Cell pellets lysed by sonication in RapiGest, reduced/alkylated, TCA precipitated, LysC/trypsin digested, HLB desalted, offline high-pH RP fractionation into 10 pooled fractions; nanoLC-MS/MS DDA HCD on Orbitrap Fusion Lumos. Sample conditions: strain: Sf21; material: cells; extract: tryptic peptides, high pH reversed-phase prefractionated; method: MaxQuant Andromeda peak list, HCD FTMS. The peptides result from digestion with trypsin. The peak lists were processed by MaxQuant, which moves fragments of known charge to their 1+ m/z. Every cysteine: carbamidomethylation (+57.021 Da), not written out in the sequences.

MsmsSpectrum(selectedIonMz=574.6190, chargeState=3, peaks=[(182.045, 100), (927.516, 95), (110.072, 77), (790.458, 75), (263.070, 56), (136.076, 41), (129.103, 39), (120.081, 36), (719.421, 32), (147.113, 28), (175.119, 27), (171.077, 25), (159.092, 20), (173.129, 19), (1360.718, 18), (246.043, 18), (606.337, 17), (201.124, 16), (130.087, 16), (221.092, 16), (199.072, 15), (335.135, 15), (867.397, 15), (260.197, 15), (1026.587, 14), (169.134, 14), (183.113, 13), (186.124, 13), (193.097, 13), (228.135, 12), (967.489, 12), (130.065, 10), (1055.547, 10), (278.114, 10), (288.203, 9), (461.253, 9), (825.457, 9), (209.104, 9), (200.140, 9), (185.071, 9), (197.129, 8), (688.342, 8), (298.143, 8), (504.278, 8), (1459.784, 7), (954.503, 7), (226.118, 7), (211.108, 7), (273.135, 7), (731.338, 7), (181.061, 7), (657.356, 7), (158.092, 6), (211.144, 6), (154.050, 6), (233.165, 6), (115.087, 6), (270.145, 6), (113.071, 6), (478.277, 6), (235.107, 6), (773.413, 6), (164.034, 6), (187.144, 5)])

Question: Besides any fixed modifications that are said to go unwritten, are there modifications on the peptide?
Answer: Yes - oxidation on M2 and oxidation to kynurenine on W12.

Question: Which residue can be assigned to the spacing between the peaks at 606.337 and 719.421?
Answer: The interval measures 113.084 and matches leucine or isoleucine (L/I), residue mass 113.084.

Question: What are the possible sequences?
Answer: DM[+15.9949]VGYNVHALQW[+3.9949]LR, fairly confident, 90%

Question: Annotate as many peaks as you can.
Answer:
Imm-H	110.072
Imm-Y	136.076
y1-NH3	158.092
Imm-W	159.092
y1	175.119
int(GY-CO)	193.097
b2-CH4SO	199.072
int(HA)	209.104
int(GY)	221.092
b2	263.070
int(YN)	278.114
y2	288.203
b3-CH4SO	298.143
int(GYN)	335.135
y3-NH3	461.253
y3	478.277
y4	606.337
y5	719.421
b7-CH4SO	731.338
y6	790.458
y7	927.516
y8	1026.587
y11	1360.718
y12	1459.784